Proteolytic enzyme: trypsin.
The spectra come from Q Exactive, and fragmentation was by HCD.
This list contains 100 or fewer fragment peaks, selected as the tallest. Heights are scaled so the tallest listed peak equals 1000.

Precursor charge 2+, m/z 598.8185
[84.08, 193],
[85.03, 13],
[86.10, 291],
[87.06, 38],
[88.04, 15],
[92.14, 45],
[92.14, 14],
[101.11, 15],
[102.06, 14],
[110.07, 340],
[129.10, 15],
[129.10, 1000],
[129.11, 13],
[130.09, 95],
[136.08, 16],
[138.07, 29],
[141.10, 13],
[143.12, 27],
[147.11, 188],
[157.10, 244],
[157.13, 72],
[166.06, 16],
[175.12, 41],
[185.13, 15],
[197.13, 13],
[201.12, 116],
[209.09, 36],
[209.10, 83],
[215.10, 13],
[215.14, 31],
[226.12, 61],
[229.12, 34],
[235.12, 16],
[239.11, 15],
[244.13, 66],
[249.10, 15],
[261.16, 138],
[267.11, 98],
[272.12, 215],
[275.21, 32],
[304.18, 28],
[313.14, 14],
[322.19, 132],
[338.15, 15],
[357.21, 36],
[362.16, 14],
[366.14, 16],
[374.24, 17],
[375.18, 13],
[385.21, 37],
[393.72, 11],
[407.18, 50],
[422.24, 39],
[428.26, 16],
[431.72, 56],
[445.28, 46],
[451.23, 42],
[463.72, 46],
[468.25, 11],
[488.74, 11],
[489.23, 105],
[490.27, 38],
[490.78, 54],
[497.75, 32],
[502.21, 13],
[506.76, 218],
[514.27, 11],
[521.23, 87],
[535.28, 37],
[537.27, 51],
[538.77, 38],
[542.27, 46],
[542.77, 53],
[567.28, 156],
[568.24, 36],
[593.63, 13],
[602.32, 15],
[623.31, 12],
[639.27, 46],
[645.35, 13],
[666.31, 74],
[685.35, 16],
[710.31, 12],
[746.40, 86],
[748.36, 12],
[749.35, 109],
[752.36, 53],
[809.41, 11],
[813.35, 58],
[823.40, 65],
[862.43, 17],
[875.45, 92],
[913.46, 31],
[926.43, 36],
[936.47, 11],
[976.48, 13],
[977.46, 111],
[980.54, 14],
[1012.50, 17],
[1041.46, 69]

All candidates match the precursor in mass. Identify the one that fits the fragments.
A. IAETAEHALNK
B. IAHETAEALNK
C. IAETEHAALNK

Best fit: B

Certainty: 99%
Peak annotations:
imm. K-NH3 84.08
imm. L/I 86.10
imm. N 87.06
imm. K 101.11
imm. E 102.06
imm. H 110.07
y1-H2O 129.10
y1-NH3 130.09
y1 147.11
a2 157.13
b2 185.13
y2-NH3 244.13
y2 261.16
AEA internal 272.12
b3-H2O 304.18
b3 322.19
AHE internal 338.15
y3-NH3 357.21
y3 374.24
AEAL internal 385.21
y4 445.28
b4 451.23
y9-H2O++ 497.75
y9++ 506.76
y10++ 542.27
y10++ isotope 542.77
b6 623.31
y6 645.35
y7 746.40
b7 752.36
b8 823.40
y8 875.45
b9 936.47
y9 1012.50